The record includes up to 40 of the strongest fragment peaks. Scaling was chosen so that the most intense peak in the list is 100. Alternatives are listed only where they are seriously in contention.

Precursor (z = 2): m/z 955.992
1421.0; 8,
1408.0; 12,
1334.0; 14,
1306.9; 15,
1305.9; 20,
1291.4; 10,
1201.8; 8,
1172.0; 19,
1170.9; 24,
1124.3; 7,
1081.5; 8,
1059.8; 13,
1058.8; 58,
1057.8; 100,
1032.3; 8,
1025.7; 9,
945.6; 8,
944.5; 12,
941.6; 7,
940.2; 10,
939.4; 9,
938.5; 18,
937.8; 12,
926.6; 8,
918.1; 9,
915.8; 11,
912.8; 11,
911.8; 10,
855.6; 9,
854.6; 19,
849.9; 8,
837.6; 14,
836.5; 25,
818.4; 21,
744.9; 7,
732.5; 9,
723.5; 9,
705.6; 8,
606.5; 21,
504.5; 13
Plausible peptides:
#1 FETLSYLPDLSADQIAK [fairly confident]
Intensity explained: 53%
From protein: Ribulose bisphosphate carboxylase small subunit, chloroplastic (RBCS, D8T7L5)
Protein positions: 70-86
Peak labels:
1421.0; 8 y13+,
1408.0; 12 n/a,
1334.0; 14 y12+,
1306.9; 15 n/a,
1305.9; 20 n/a,
1291.4; 10 n/a,
1201.8; 8 n/a,
1172.0; 19 y11+ 13C,
1170.9; 24 y11+,
1124.3; 7 n/a,
1081.5; 8 n/a,
1059.8; 13 n/a,
1058.8; 58 y10+ 13C,
1057.8; 100 y10+,
1032.3; 8 n/a,
1025.7; 9 n/a,
945.6; 8 n/a,
944.5; 12 n/a,
941.6; 7 n/a,
940.2; 10 n/a,
939.4; 9 n/a,
938.5; 18 n/a,
937.8; 12 n/a,
926.6; 8 n/a,
918.1; 9 n/a,
915.8; 11 n/a,
912.8; 11 n/a,
911.8; 10 n/a,
855.6; 9 b7+ 13C,
854.6; 19 b7+,
849.9; 8 n/a,
837.6; 14 b7-H2O+ 13C,
836.5; 25 b7-H2O+,
818.4; 21 y15++,
744.9; 7 n/a,
732.5; 9 y7+,
723.5; 9 b6-H2O+,
705.6; 8 n/a,
606.5; 21 n/a,
504.5; 13 n/a

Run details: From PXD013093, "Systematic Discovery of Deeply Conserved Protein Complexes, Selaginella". Species: Selaginella moellendorffii. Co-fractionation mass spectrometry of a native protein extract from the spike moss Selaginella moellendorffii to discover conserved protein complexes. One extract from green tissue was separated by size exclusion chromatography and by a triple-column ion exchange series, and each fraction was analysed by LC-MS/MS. Sample conditions: run type: fraction series; material: green tissue; extract: native protein extract, size exclusion chromatography; fraction: SEC fraction 12. Proteins were cut into peptides with trypsin. Spectra were acquired on Orbitrap Fusion Lumos. Fragments were measured at unit resolution, so match them within 0.5 m/z.